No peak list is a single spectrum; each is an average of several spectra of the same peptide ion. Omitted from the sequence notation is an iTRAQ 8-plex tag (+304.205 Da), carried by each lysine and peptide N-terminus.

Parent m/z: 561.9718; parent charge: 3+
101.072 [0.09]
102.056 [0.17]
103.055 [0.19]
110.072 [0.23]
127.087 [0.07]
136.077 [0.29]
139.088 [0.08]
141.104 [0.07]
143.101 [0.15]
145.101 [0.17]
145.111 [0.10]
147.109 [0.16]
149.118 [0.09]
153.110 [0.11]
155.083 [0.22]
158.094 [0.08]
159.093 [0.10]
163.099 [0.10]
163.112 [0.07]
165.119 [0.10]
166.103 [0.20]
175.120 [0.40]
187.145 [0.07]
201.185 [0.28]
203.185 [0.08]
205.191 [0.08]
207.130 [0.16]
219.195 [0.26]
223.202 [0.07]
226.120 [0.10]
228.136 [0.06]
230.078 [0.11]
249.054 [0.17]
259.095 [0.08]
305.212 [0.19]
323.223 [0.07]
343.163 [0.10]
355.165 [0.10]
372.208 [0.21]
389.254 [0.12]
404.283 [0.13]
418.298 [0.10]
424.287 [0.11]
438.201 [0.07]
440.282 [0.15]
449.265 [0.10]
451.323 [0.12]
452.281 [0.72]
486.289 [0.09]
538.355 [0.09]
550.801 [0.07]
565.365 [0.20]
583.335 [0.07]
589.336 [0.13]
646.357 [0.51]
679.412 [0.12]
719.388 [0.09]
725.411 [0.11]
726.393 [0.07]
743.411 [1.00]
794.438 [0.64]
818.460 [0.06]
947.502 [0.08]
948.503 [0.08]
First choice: FLNDFPGAETIR (99%)
Molecular formula: C70[13C]7H118N19[15N]O22
Theoretical neutral mass: 1682.8935 Da
Explained intensity: 51%
Cleavages seen: 9 of 11
Explained peaks:
y1: 175.12
y3: 389.25
y5: 589.34
y6: 646.36
y7: 743.41
y7²⁺: 372.21
b1: 452.28
b2: 565.37
b3: 679.41
b4: 794.44
y1-NH3: 158.09
a1: 424.29
int PG-CO: 127.09
int PG: 155.08
int PGA: 226.12
int LN: 228.14
int ND: 230.08
int LND: 343.16
int PGAE: 355.17
imm E: 102.06
intact tag: 305.21

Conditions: Derived from Escherichia coli. Ions fragmented via HCD.